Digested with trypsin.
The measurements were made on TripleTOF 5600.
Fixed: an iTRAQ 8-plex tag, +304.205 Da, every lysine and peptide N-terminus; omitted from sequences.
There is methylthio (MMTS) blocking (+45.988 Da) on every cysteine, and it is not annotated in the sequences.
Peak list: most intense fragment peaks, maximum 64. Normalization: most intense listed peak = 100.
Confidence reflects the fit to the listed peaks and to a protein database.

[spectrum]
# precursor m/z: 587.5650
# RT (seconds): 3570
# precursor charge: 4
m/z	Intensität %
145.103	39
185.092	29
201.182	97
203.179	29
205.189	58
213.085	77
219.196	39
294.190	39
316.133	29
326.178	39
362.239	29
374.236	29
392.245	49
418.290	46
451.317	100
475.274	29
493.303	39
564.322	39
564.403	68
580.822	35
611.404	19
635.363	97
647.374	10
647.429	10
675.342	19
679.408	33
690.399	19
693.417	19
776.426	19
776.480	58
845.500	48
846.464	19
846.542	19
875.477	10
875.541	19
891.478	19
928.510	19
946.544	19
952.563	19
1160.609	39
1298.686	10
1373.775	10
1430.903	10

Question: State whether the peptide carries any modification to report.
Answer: None to report.

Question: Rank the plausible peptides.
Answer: STAAPLTMTMCLPDLK
Probability correct: 0.99

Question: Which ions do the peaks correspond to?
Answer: y1 451.32, b4 635.36, y2 564.40, y4 776.48, b1 392.25, b6 845.50, b3 564.32, b9-18 1160.61, b2-18 475.27, b7 946.54

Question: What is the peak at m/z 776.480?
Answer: Identity of m/z 776.480: y4 - the last 4 residues (PDLK), charge 1+.

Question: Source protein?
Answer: GDP-fucose protein O-fucosyltransferase 1 (POFUT1, Q9H488), residues 273 to 288.

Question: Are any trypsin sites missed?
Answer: The peptide contains none.